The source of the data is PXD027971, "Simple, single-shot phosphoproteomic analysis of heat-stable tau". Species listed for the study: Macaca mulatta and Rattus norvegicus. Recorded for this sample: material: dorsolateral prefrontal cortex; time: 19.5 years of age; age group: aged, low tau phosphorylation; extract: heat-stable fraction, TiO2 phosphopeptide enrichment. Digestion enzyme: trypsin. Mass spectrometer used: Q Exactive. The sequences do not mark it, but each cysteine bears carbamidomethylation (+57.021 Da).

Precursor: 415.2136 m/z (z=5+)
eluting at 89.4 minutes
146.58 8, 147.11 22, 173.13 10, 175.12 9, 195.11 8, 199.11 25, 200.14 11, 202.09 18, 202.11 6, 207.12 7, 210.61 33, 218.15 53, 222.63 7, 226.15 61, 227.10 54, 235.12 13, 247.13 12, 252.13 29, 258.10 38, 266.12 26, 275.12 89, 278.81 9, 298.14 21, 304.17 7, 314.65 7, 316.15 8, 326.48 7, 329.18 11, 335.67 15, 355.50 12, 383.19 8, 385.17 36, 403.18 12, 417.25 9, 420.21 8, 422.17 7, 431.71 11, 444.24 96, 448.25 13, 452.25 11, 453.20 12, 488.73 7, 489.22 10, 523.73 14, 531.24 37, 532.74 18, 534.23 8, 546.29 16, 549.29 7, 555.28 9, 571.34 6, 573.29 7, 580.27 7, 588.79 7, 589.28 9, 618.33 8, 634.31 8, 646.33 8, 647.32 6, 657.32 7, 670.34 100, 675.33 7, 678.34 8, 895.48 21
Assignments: 147.11 -> y_1; 218.15 -> y_2; 444.24 -> y_4; 222.63 -> y_4^2; 573.29 -> y_5; 670.34 -> y_6; 335.67 -> y_6^2; 895.48 -> y_8; 448.25 -> y_8^2; 275.12 -> b_2; 403.18 -> b_3; 202.09 -> b_3^2; 531.24 -> b_4; 266.12 -> b_4^2; 314.65 -> b_5^2; 431.71 -> b_7^2; 489.22 -> b_8^2; 326.48 -> b_8^3; 532.74 -> b_9^2; 355.50 -> b_9^3; 589.28 -> b_10^2; 200.14 -> y_2-H2O; 329.18 -> y_3-H2O; 555.28 -> y_5-H2O; 385.17 -> b_3-H2O; 523.73 -> b_9-H2O^2; 580.27 -> b_10-H2O^2; 247.13 -> a_2; 195.11 -> PP internal; 199.11 -> PE-CO internal; 207.12 -> PH-CO internal; 226.15 -> PK internal; 227.10 -> PE internal; 235.12 -> PH internal; 298.14 -> PEA internal; 316.15 -> N[+0.9840]SL internal; 452.25 -> PKPE internal; 453.20 -> PEPE internal; 647.32 -> PPHN[+0.9840]SL internal; 678.34 -> PKPEPE internal
Match: HHQQPPHN[+0.9840]SLPKPEPEAK
Estimated probability: 55%
Other possibilities: HHQQPPHNSLPKPEPEAK as its M+1 isotope - 40%
Either deamidation, or the instrument picked a heavier isotope.
Observed mass: 2071.032 Da